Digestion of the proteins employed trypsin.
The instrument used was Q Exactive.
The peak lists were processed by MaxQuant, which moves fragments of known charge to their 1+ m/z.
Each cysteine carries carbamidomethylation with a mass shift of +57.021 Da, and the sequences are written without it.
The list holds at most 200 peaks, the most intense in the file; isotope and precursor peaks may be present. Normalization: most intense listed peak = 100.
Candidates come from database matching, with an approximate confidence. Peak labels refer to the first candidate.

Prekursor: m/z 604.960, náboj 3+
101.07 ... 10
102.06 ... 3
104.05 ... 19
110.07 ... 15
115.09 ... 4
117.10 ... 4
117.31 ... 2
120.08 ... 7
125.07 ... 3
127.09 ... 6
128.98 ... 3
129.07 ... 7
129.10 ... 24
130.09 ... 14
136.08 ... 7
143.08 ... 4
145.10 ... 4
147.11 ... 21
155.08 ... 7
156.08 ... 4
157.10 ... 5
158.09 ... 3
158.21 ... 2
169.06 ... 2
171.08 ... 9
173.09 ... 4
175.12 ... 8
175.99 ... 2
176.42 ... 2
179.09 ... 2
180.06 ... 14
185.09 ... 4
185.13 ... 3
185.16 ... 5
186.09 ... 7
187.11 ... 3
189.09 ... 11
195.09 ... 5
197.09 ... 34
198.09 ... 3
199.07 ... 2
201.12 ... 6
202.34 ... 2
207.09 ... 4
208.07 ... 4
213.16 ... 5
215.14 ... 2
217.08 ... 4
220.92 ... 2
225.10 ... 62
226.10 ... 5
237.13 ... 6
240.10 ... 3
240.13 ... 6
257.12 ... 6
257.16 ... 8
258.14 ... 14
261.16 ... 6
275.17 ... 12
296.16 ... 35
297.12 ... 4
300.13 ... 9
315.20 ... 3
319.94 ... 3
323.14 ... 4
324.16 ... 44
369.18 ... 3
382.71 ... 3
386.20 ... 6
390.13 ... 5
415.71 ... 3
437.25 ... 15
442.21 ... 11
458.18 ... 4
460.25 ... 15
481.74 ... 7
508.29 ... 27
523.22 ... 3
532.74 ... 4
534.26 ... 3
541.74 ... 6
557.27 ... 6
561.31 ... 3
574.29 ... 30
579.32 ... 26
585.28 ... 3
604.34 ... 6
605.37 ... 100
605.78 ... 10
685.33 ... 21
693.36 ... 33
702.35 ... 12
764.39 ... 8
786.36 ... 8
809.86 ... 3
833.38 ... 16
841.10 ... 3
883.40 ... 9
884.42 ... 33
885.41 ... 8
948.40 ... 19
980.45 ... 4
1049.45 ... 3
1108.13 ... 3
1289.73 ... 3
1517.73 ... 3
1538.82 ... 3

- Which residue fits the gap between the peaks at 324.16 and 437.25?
  The residue mass of leucine or isoleucine (L/I) is 113.08, which matches the gap of 113.09.

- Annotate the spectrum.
  147.11 is y1, 275.17 is y2, 460.25 is y4, 574.29 is y5, 702.35 is y6, 833.38 is y7, 225.10 is b2, 324.16 is b3, 437.25 is b4, 508.29 is b5, 579.32 is b6, 693.36 is b7, 382.71 is b8^2, 129.10 is y1-H2O, 130.09 is y1-NH3, 257.16 is y2-H2O, 258.14 is y2-NH3, 386.20 is y3-NH3, 557.27 is y5-NH3, 685.33 is y6-NH3, 207.09 is b2-H2O, 561.31 is b6-H2O, 481.74 is b10-H2O^2, 115.09 is internal-AA-CO, 143.08 is internal-AA, 145.10 is internal-AT-CO, 155.08 is internal-AT-H2O, 158.09 is internal-AN-CO, 173.09 is internal-AT, 185.13 is internal-LA, 185.16 is internal-VL-CO, 186.09 is internal-AN, 189.09 is internal-TD-CO, 199.07 is internal-TD-H2O, 213.16 is internal-VL, 217.08 is internal-TD, 237.13 is internal-HV, 257.12 is internal-QQ, 300.13 is internal-QNG, 101.07 is Imm-Q, 104.05 is Imm-M, 110.07 is Imm-H, 226.10 is b2 M+1

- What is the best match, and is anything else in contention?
  SHVLAANATDMQNGQQK
Conf.: very strong

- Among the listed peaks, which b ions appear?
  b2, b3, b4, b5, b6, b7 and b8.